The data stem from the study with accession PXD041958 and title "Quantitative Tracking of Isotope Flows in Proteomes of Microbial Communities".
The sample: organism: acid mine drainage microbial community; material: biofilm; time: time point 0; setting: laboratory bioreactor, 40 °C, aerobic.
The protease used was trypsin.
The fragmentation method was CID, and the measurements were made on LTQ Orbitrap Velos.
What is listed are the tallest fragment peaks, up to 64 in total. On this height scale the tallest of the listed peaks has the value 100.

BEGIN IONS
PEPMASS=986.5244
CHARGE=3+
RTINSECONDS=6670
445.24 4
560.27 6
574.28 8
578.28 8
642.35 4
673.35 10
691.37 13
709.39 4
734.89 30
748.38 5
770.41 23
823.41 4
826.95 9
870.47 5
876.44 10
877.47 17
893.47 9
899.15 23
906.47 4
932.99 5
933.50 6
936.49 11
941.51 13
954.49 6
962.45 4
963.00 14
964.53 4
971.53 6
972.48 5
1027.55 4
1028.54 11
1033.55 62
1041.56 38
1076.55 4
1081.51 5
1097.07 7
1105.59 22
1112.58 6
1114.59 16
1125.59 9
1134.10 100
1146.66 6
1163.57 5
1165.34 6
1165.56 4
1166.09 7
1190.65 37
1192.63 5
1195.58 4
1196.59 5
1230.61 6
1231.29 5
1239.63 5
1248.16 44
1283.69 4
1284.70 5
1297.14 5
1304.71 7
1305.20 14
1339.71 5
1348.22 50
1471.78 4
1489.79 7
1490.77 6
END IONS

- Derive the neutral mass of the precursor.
  Take the m/z, subtract 1.00728, multiply what remains by 3, and you get 2956.551 Da.

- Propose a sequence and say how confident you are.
  YVSLDLGQLSQTLAGQHIPETIEAFVK, 99%

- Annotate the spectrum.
  936.49,y8
1033.55,y9
1283.69,y11
642.35,y11^2
734.89,y13^2
770.41,y14^2
826.95,y15^2
877.47,y16^2
941.51,y17^2
1041.56,y19^2
1105.59,y20^2
1134.10,y21^2
1190.65,y22^2
1248.16,y23^2
1304.71,y24^2
1348.22,y25^2
899.15,y25^3
578.28,b5
691.37,b6
748.38,b7
876.44,b8
1076.55,b10
1489.79,b14
906.47,b17^2
963.00,b18^2
932.99,y17-NH3^2
1097.07,y20-NH3^2
1125.59,y21-NH3^2
1239.63,y23-NH3^2
1339.71,y25-NH3^2
445.24,b4-H2O
560.27,b5-H2O
673.35,b6-H2O
971.53,b9-H2O
1471.78,b14-H2O
954.49,b18-NH3^2
1284.70,y11 iso1
1305.20,y24^2 iso1